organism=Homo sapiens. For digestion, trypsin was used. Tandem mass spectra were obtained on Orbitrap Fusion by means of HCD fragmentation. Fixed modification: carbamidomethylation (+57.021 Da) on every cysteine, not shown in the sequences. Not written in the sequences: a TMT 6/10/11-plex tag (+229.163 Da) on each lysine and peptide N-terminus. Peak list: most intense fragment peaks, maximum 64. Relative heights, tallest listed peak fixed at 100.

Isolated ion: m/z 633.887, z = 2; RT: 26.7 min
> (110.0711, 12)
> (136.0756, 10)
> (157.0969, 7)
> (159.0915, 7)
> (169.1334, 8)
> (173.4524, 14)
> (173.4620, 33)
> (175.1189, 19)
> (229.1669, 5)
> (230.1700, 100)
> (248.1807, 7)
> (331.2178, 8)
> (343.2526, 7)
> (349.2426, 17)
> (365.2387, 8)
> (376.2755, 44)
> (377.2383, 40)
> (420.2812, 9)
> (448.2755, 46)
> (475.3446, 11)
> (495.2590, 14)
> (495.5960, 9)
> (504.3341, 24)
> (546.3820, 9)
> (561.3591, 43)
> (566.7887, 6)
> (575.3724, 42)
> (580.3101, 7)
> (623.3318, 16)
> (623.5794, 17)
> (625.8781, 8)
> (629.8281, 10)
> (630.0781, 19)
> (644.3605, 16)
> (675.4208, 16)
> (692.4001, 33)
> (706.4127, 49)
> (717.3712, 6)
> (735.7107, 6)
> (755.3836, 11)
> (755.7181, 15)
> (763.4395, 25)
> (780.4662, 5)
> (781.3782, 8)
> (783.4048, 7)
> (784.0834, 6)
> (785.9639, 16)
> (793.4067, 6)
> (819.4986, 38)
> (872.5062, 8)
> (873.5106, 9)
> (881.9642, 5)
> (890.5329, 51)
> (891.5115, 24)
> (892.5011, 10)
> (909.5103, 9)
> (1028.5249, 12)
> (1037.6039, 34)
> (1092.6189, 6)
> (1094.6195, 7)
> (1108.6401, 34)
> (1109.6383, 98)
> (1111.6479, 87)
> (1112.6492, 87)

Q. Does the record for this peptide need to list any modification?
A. No, there is none to report.

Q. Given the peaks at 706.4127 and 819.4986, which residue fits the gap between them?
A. Measured gap 113.0859 versus residue mass 113.0841: a match to leucine or isoleucine (L/I).

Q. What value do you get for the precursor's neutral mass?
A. 1265.759 Da = 2 × (m/z − 1.00728).

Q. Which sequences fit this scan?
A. FALMAQK
Match probability: 99%

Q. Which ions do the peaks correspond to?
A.
whole tag: 230.1700
a1: 349.2426
y1: 376.2755
b1: 377.2383
a2: 420.2812
b2: 448.2755
y2: 504.3341
b3: 561.3591
y3: 575.3724
b4: 692.4001
y4: 706.4127
b5: 763.4395
y5: 819.4986
y6-17: 873.5106
y6: 890.5329

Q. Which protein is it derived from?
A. Complex I assembly factor ACAD9, mitochondrial (ACAD9, Q9H845), residues 346 to 352.